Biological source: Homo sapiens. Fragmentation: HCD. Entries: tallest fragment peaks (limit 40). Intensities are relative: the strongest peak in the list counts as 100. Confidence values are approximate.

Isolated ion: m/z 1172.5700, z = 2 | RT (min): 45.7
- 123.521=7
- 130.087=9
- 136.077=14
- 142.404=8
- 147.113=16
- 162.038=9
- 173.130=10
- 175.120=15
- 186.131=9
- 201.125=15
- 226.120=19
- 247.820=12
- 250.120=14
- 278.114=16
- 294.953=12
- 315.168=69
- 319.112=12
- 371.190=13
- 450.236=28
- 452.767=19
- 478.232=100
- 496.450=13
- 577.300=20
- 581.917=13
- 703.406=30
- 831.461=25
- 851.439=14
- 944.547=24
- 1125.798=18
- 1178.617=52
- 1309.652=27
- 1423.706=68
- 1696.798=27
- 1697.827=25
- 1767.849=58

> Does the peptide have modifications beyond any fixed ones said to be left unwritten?
Yes, as follows: oxidation on M12.

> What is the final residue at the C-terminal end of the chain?
Residue: lysine (K).

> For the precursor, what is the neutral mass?
In daltons, 2343.125, from (m/z − 1.00728) × 2.

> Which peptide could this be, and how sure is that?
SLNYVASWNMSM(+15.99)LQTQDLVK - high

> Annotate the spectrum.
b4 (478.23) | b3 (315.17) | y12 (1423.71) | y15 (1767.85) | y10 (1178.62) | y6 (703.41) | a4 (450.24) | y14 (1696.80) | y11 (1309.65) | y7 (831.46) | y8 (944.55) | b5 (577.30) | internal-NY (278.11) | y1 (147.11) | b2 (201.13) | immonium Y (136.08) | internal-NY-CO (250.12) | a2 (173.13) | y1-NH3 (130.09)

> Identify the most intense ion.
m/z: 478.232 | Ion: b4 | Description: the first 4 residues (SLNY), charge 1+

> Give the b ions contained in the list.
b2, b3, b4 and b5.